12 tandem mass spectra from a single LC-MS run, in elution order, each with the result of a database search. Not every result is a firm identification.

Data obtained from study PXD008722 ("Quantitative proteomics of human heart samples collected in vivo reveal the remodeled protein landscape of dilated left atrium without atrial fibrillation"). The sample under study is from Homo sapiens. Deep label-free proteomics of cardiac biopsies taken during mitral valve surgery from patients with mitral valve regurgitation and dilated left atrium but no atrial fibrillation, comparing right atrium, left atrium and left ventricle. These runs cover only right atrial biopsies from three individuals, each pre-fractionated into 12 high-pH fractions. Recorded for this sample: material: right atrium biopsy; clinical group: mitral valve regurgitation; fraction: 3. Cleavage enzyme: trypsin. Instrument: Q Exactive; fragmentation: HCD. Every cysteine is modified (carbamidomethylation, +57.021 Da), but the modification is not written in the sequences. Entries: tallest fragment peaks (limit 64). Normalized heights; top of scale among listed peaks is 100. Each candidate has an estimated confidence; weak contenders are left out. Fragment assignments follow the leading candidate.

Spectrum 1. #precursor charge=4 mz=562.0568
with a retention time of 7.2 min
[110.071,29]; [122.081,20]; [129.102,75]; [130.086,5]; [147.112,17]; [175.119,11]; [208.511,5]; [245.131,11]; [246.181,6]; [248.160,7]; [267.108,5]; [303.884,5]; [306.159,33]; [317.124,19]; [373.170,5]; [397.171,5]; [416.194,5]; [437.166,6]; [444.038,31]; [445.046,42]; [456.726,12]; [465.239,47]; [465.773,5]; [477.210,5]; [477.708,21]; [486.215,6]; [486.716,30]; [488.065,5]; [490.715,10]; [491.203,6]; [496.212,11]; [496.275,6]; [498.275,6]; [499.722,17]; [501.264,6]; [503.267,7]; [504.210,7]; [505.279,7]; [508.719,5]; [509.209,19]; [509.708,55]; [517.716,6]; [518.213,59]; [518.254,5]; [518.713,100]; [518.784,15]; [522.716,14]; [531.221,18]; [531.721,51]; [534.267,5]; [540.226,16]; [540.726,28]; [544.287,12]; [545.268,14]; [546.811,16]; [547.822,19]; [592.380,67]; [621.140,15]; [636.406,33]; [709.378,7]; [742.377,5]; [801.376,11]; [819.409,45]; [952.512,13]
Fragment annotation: none made
What it could be: unidentified
Precursor neutral mass: 2244.198 Da

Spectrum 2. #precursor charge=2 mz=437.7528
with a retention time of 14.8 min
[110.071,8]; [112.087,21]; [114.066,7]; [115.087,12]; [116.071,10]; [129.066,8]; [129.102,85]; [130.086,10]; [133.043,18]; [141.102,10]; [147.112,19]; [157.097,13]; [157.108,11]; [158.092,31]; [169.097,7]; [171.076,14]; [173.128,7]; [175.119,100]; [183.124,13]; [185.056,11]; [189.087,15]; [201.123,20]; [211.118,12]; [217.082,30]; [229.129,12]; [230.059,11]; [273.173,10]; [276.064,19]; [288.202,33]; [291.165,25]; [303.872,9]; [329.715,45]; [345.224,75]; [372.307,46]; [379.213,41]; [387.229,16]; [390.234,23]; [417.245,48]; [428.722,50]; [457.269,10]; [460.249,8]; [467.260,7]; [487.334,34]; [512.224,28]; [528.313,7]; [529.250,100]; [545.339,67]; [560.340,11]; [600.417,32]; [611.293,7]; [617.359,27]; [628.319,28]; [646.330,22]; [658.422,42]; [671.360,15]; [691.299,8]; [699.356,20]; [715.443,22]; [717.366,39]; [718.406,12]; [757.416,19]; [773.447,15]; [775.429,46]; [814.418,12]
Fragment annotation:
ion	m/z
y1+ +K	147.11
y3+ +GS	291.17
y4+ +V	390.23
y6+ +GI	560.34
y7+ +G	617.36
y8+ +T	718.41
y9+ +G	775.43
b2+ +VG	157.10
y1-NH3+	130.09
y9-H2O+	757.42
y9-H2O++	379.21
b6-H2O+	467.26
a2+	129.10
What it could be:
- VGTGGIVGSK [0.98]
Theoretical neutral mass: 873.4920 Da | Precursor mass error: -1.1 ppm | Matched intensity: 21% | Bond coverage: 7 of 9 | Precursor neutral mass: 873.491 Da
Likely interfering peptide: TDLKELR (2+, m/z 437.75): y1+ 175.12, b2+ 217.08, y2+ 288.20, y3+ 417.25, y4+ 545.34, y5+ 658.42, y6+ 773.45

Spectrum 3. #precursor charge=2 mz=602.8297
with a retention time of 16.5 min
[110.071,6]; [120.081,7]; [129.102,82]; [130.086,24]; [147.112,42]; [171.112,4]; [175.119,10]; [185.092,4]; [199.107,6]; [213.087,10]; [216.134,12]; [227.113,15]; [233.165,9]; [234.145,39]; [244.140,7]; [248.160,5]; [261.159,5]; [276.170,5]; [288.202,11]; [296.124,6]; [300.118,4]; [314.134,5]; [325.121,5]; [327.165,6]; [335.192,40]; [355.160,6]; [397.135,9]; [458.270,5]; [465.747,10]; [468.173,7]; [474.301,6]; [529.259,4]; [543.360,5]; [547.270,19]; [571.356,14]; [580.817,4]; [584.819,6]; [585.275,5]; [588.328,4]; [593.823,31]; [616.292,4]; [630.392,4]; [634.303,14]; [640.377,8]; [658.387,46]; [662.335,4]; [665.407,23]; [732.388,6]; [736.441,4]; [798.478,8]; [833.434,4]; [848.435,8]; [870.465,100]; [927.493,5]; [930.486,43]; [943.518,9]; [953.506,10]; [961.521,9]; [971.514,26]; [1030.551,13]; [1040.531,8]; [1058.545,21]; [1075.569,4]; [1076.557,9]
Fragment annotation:
ion	m/z
y1+ +K	147.11
y2+ +S	234.15
y9+	961.52
y10+ +D	1076.56
b9+	971.51
b10+ +S	1058.55
y1-H2O+	129.10
y1-NH3+	130.09
y9-H2O+	943.52
b9-H2O+	953.51
b10-H2O+	1040.53
a2+	216.13
a10+	1030.55
parent-H2O++	593.82
What it could be:
- KDLQAKESASK [0.75]
Precursor neutral mass: 1203.645 Da

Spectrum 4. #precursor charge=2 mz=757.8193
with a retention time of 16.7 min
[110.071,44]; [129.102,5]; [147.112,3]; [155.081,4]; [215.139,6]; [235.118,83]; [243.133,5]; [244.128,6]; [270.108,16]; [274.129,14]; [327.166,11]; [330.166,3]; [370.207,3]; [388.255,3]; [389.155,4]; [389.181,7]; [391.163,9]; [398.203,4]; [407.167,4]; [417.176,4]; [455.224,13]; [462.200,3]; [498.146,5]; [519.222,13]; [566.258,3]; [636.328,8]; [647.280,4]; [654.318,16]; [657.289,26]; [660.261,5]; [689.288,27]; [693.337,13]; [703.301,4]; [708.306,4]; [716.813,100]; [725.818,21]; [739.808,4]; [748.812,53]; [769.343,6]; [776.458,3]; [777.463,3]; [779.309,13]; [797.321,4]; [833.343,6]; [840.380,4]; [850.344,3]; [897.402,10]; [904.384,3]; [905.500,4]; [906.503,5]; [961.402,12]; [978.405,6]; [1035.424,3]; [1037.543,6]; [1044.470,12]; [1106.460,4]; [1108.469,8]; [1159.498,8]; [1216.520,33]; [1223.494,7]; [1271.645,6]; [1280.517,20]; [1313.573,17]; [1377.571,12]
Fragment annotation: none made
What it could be: no reliable match
Precursor neutral mass: 1513.624 Da

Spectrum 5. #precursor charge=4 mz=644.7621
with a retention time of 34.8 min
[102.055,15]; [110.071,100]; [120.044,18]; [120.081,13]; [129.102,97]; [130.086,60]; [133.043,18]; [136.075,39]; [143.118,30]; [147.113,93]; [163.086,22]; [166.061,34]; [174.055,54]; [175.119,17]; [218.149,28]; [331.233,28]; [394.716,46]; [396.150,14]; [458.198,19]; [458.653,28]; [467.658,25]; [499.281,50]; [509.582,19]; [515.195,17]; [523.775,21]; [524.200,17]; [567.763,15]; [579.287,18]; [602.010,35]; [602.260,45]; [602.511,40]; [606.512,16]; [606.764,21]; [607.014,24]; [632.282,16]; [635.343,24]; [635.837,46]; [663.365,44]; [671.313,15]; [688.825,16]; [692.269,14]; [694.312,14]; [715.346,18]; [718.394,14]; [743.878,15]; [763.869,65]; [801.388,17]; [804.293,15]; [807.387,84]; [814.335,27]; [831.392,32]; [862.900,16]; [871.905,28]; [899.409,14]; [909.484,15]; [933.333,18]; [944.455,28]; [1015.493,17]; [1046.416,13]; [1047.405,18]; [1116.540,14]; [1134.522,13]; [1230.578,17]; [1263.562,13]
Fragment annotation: none made
What it could be: unknown
Precursor neutral mass: 2575.019 Da

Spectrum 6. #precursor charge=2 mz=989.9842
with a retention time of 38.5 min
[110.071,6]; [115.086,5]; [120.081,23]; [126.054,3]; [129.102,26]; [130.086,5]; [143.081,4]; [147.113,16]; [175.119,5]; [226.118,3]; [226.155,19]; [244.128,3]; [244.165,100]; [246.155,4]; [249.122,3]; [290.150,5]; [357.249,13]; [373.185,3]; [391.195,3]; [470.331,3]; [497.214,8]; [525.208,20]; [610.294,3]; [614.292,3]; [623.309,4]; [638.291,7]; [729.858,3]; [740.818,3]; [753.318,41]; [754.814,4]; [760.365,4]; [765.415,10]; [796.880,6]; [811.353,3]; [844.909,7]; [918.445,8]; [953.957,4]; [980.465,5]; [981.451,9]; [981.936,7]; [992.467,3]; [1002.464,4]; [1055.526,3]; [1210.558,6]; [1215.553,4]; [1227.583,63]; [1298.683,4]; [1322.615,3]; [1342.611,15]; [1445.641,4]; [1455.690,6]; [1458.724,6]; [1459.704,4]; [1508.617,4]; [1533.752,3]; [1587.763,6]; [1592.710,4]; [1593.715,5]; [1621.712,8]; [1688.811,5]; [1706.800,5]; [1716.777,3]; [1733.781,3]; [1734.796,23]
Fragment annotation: none made
What it could be: unassigned
Precursor neutral mass: 1977.954 Da

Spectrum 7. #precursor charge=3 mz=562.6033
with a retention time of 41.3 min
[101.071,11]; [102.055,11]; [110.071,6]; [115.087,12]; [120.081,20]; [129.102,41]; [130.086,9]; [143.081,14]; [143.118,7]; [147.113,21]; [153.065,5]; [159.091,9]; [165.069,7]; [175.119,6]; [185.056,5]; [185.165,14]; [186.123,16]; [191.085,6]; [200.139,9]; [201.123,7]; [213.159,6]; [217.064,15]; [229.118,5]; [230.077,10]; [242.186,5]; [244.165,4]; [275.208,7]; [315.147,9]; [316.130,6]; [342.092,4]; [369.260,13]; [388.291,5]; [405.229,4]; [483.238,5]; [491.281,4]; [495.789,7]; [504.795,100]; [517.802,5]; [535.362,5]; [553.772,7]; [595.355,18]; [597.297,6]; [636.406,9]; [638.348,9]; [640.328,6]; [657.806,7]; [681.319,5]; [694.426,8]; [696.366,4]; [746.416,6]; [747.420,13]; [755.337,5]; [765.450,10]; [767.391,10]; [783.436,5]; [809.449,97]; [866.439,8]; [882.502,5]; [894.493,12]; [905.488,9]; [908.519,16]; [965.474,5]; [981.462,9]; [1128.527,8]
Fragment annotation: none made
What it could be: no peptide assigned
Precursor neutral mass: 1684.788 Da

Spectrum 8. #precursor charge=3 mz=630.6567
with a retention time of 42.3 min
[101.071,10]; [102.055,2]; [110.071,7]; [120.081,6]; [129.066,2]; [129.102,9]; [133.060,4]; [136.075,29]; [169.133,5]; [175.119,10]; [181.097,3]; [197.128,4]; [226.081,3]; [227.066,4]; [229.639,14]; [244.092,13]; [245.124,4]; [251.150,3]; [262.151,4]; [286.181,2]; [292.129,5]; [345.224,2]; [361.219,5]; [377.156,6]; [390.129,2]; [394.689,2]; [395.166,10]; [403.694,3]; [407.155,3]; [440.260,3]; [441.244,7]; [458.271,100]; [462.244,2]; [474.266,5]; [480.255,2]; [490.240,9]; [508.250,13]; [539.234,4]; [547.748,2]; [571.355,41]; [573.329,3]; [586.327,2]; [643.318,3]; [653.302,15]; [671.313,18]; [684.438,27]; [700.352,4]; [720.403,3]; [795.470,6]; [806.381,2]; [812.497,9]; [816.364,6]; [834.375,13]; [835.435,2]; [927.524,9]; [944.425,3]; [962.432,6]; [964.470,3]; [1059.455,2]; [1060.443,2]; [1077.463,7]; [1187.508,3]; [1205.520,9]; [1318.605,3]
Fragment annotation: none made
What it could be: not identified
Precursor neutral mass: 1888.948 Da

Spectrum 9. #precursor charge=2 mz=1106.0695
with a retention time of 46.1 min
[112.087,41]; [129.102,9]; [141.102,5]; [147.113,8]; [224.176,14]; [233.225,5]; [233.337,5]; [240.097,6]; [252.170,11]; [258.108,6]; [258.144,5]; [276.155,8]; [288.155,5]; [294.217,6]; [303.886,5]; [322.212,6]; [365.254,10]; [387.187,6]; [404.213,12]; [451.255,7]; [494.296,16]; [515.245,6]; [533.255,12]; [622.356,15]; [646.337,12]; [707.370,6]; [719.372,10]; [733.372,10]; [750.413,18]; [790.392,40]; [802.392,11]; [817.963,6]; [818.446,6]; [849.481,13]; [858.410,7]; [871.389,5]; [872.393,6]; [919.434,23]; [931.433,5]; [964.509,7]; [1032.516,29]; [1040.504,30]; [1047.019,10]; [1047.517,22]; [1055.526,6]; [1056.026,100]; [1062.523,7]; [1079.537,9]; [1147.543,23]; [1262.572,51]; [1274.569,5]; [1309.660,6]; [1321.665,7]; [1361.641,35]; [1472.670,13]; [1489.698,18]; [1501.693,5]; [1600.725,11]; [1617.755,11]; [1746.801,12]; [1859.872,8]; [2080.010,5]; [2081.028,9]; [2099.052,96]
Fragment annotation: none made
What it could be: not identified
Precursor neutral mass: 2210.124 Da

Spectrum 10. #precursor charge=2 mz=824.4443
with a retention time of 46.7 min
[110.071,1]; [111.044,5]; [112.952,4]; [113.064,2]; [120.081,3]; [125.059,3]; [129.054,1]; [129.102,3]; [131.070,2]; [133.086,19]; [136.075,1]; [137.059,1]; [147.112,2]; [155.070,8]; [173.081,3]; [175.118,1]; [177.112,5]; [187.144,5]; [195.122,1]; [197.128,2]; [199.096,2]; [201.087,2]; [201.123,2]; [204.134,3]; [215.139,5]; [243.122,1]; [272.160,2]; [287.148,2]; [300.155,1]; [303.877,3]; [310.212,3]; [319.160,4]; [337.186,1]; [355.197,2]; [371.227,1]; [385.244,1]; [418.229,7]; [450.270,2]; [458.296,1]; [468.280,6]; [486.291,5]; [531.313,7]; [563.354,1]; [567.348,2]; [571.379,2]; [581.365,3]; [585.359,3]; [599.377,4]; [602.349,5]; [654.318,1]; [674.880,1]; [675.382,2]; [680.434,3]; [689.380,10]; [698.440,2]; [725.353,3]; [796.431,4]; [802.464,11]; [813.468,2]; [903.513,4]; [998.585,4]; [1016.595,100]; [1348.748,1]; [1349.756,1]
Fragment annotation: none made
What it could be: not identified
Precursor neutral mass: 1646.874 Da

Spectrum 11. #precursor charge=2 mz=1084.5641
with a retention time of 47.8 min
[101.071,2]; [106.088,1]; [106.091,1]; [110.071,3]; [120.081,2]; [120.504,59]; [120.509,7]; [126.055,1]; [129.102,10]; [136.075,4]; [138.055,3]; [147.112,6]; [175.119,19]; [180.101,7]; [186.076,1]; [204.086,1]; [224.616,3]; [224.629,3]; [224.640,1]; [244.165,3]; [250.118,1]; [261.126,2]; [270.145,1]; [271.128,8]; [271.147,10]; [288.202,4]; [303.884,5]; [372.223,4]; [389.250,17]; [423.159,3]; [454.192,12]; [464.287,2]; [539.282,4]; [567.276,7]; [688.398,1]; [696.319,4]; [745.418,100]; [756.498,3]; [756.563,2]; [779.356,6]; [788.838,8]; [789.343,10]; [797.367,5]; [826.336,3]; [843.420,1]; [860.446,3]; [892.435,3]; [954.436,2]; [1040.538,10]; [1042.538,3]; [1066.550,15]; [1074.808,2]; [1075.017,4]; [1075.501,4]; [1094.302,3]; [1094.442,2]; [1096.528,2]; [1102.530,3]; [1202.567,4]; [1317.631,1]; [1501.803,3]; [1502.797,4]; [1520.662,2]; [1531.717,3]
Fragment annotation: none made
What it could be: not identified
Precursor neutral mass: 2167.114 Da

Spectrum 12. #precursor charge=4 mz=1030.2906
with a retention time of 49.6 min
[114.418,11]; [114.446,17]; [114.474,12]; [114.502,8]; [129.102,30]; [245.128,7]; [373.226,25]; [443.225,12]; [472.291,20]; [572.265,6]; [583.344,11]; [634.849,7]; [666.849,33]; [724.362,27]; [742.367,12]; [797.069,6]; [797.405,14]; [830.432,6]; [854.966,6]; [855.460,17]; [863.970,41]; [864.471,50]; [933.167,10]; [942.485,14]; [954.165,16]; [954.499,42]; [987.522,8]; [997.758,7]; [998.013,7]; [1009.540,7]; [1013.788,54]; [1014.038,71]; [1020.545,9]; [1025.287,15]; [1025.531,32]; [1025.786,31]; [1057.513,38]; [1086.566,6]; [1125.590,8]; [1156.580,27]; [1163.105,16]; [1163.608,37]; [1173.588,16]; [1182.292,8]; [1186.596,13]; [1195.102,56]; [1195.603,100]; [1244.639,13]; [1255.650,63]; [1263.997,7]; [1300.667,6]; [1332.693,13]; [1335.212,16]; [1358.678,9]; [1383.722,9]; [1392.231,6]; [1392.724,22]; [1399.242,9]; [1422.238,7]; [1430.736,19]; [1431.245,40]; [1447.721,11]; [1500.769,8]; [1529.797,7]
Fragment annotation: none made
What it could be: unassigned
Precursor neutral mass: 4117.133 Da